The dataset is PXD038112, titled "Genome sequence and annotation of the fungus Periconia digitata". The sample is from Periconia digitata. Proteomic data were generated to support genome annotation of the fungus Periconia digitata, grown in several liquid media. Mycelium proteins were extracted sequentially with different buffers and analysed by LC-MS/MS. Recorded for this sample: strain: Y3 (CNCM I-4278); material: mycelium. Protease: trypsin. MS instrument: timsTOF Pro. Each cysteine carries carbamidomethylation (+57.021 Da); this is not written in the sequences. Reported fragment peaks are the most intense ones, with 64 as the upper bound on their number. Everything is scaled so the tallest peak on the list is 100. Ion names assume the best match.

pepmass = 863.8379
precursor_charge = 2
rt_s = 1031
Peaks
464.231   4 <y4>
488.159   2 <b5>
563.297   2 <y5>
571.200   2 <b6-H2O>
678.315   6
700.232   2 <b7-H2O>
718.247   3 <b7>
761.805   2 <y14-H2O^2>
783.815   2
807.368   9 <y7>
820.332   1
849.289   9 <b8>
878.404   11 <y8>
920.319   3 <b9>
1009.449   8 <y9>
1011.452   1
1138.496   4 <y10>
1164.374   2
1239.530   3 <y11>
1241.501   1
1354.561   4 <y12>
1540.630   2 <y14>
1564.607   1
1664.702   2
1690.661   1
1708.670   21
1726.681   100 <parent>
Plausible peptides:
1) ADGEDTEMAEDVETSK, probability 0.99
Mods: none | Theoretical neutral mass: 1725.6887 Da | Explained intensity: 81% | Backbone bonds with an ion: 9 of 15 | Taxon: Periconia digitata | Observed mass: 1725.661 Da | Stretches of unproven order: A1-D2, G3-E4, E10-D11, E13-K16